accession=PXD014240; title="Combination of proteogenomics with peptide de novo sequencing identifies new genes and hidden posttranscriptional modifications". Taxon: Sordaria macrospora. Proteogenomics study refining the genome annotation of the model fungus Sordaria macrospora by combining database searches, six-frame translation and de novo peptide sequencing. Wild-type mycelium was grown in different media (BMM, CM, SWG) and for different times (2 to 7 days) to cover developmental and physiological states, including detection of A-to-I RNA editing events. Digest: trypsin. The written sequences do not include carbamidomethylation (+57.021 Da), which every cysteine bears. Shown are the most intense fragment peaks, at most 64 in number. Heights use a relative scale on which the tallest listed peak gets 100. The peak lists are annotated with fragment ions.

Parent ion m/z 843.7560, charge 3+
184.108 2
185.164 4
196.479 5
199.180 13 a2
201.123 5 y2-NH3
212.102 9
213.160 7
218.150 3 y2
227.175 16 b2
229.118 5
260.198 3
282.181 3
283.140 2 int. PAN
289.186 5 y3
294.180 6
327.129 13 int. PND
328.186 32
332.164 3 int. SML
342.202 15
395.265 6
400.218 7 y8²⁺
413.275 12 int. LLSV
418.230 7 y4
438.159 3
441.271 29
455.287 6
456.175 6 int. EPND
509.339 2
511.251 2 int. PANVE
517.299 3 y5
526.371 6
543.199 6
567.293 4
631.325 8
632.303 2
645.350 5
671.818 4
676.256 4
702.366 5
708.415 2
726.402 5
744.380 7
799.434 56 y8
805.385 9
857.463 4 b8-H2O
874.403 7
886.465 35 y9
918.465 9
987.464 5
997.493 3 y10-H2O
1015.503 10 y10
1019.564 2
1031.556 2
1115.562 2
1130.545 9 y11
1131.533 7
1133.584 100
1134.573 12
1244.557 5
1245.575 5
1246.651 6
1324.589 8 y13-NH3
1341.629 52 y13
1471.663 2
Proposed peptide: ILLSVMSMLAEPNDESPANVEAAK, probability 99%
Chemical formula: C108H181N27O38S2
Calculated monoisotopic mass: 2528.2502 Da
Bonds covered: 10 of 23
Protein match: Ubiquitin-conjugating enzyme E2 2 (SMACR_03099, A0A8S8ZGY9)
Residues: 120-143
Protein's organism: Sordaria macrospora